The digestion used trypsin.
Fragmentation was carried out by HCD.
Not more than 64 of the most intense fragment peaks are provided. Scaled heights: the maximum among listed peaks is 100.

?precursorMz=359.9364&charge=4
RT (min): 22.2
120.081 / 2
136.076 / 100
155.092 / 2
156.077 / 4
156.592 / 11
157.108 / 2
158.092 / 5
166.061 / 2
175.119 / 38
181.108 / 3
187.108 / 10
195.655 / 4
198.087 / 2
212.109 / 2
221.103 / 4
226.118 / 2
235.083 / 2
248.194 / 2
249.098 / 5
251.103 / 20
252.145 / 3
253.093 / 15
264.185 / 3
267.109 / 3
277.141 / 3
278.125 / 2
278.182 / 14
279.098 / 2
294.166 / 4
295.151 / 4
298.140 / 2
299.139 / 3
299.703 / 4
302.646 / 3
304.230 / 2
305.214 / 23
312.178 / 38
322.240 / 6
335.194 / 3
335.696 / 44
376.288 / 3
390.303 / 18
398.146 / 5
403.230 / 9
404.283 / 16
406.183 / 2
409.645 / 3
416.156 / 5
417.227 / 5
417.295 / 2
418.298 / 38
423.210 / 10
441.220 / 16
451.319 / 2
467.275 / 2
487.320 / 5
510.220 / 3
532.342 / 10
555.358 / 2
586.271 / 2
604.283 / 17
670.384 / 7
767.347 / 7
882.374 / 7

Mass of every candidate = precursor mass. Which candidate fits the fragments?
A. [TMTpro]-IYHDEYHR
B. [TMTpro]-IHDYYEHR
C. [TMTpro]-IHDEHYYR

Chosen: B ([TMTpro]-IHDYYEHR). Matched fragment ions of the b and y series: 8 for A, 15 for B and 9 for C.

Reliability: confident, 99%
Fragment matches:
175.119 → y1
312.178 → y2
156.592 → y2(2+)
441.220 → y3
604.283 → y4
302.646 → y4(2+)
767.347 → y5
882.374 → y6
510.220 → y7(2+)
418.298 → b1
555.358 → b2
278.182 → b2(2+)
670.384 → b3
335.696 → b3(2+)
417.227 → b4(2+)
157.108 → y1-18
158.092 → y1-17
294.166 → y2-18
295.151 → y2-17
423.210 → y3-18
212.109 → y3-18(2+)
586.271 → y4-18
390.303 → a1
249.098 → internal-EH-18
251.103 → internal-DY-28
253.093 → internal-HD
267.109 → internal-EH
279.098 → internal-DY
416.156 → internal-HDY
136.076 → immonium Y
305.214 → cleaved tag